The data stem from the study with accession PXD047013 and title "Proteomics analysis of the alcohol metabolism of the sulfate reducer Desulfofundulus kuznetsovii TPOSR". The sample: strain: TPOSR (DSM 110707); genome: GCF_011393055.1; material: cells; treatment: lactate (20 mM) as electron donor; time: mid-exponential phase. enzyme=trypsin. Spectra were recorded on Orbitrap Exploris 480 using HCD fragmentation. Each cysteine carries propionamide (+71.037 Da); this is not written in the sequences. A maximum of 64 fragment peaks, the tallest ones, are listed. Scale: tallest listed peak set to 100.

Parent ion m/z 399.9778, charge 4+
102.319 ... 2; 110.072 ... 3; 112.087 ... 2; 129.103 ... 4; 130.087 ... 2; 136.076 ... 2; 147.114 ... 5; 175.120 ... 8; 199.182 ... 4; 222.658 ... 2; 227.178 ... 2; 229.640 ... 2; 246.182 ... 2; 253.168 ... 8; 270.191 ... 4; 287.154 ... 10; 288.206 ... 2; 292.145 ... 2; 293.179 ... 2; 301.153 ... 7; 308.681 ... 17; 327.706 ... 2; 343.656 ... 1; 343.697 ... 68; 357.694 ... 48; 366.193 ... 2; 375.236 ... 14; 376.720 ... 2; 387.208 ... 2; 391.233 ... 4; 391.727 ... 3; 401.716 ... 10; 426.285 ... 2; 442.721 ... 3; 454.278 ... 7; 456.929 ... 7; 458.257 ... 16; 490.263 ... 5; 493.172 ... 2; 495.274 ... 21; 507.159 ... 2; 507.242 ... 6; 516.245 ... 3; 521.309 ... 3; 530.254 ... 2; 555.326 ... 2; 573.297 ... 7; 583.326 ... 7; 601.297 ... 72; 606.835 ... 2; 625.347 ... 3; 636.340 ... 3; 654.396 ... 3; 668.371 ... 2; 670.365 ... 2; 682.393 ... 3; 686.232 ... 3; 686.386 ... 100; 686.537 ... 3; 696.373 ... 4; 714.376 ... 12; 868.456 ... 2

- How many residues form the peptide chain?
  14 amino acid residues.

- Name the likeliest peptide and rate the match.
  LDRPTVLADGDRLR
Reliability: 99%

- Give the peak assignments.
  y13 3+ 495.27; y5 2+ 308.68; y8 2+ 458.26; y7 2+ 401.72; y1 175.12; b5 583.33; y12 3+ 456.93; b6 682.39; a6 654.40; y6 2+ 366.19; y11 2+ 606.84; y2 288.21; a5 555.33; y3 2+ 222.66; immonium R-NH3 112.09

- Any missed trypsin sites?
  1: after R12.

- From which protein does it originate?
  Forkhead associated (FHA) domain, binds pSer, pThr, pTyr (SAMN02745219_00463, A0A1M6BPF0, Desulfofundulus thermosubterraneus), residues 138 to 151.